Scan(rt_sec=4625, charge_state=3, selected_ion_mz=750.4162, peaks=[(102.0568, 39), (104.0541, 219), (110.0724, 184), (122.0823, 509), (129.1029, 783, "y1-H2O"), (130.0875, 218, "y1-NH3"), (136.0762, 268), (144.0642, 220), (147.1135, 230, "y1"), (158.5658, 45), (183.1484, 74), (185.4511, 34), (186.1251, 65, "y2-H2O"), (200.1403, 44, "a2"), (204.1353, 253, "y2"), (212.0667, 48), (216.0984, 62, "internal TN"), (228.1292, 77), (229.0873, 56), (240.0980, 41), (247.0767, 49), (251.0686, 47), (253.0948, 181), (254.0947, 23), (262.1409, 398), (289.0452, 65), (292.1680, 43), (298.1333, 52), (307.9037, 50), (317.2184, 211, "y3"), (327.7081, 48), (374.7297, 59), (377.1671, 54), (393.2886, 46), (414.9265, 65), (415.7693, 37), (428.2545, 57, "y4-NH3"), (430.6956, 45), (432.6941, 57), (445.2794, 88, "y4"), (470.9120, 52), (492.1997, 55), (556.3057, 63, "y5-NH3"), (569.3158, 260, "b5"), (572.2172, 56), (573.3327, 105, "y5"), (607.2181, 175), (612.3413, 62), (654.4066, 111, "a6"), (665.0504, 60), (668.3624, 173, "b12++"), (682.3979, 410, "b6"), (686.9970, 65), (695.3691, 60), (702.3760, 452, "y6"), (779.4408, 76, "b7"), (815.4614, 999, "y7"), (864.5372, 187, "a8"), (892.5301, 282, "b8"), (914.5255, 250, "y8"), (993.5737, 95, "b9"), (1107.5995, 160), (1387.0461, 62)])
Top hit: INGQRIPITNNNVIEQQLGK - 0.99
Elemental formula: C96H165N31O31
Monoisotopic mass: 2248.2288 Da
Matched intensity: 58%
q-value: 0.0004

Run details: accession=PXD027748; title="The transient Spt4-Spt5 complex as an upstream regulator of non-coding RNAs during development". Species of origin: Paramecium tetraurelia. Experimental condition: material: whole-cell extract; time: beginning of sexual cycle (meiosis); medium: WGP medium, then starved; extract: anti-FLAG immunoprecipitate. Proteolysis was carried out with trypsin. Instrument used: Q Exactive.